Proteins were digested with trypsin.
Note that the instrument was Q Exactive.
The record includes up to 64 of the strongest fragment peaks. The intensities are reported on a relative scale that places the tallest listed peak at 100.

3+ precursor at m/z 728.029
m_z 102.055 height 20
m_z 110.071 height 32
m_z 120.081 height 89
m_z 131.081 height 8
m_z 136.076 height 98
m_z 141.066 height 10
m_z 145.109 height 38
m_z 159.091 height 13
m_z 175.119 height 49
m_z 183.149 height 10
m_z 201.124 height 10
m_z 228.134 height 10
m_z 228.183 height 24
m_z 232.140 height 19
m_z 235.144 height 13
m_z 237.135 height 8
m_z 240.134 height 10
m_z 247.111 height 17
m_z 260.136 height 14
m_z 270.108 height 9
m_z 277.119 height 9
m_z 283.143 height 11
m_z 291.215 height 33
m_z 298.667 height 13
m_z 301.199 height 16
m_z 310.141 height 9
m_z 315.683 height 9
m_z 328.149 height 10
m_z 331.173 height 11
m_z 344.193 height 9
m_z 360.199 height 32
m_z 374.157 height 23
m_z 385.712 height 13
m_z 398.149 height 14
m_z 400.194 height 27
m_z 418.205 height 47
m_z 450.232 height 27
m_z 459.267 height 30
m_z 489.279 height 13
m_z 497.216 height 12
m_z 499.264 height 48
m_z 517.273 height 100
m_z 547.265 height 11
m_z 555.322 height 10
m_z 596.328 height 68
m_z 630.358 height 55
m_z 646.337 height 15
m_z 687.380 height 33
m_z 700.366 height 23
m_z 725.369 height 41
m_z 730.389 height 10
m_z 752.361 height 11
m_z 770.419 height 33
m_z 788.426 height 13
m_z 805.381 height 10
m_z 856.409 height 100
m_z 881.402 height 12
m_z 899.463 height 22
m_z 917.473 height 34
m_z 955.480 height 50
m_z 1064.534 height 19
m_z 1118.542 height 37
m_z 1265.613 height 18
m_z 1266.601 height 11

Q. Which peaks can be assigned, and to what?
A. {"b4+": 517.27, "y7+": 856.41, "imm(Y)": 136.08, "imm(F)": 120.08, "y5+": 596.33, "b5+": 630.36, "y8+": 955.48, "y1+": 175.12, "b4-H2O+": 499.26, "b3+": 418.21, "y6+": 725.37, "cleaved tag": 145.11, "y9+": 1118.54, "b8+": 917.47, "b6+": 687.38, "b7-H2O+": 770.42, "imm(H)": 110.07, "y3+": 360.20, "y4+": 459.27, "b3-H2O+": 400.19, "b8-H2O+": 899.46, "imm(E)": 102.06, "y2+": 232.14, "b9+": 1064.53, "y10+": 1265.61, "int. MEH": 398.15, "b1+": 260.14, "y5++": 298.67, "a4+": 489.28, "b7+": 788.43, "int. VMEH": 497.22, "b2+": 331.17, "int. VQ": 228.13, "int. EF": 277.12, "int. HV": 237.14}

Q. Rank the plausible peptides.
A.
1. [+144.1021]-DASVIGTEFYVMEHVQGR (very strong)

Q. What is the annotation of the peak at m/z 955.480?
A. m/z 955.480: y8+, the last 8 residues (VMEHVQGR), charge 1+.